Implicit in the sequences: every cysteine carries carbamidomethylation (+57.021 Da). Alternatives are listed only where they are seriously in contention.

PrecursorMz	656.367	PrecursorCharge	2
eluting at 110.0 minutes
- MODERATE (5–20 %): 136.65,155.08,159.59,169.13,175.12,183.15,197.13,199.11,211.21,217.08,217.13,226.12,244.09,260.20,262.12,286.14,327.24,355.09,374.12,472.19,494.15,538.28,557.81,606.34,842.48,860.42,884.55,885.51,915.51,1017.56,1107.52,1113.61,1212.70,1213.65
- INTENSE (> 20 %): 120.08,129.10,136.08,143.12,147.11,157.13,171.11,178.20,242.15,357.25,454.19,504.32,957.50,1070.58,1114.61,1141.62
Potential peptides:
#1 VAAIDN(-17.03)GLAFPLK (confidence 70%)
Measured neutral mass: 1310.719 Da
Explained peaks: y1 at 147.11, y2 at 260.20, y3 at 357.25, y4 at 504.32, y8 at 842.48, y9 at 957.50, y10 at 1070.58, y11 at 1141.62, b2 at 171.11, b3 at 242.15, y1-H2O at 129.10, a2 at 143.12, immonium F at 120.08

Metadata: Organism: Homo sapiens. Experimental condition: material: retinal pigment epithelium, organelle-enriched fraction; clinical group: early AMD (Minnesota Grading System stage 2). Protease used: trypsin. The mass spectrometer used for acquisition was Orbitrap Fusion Lumos.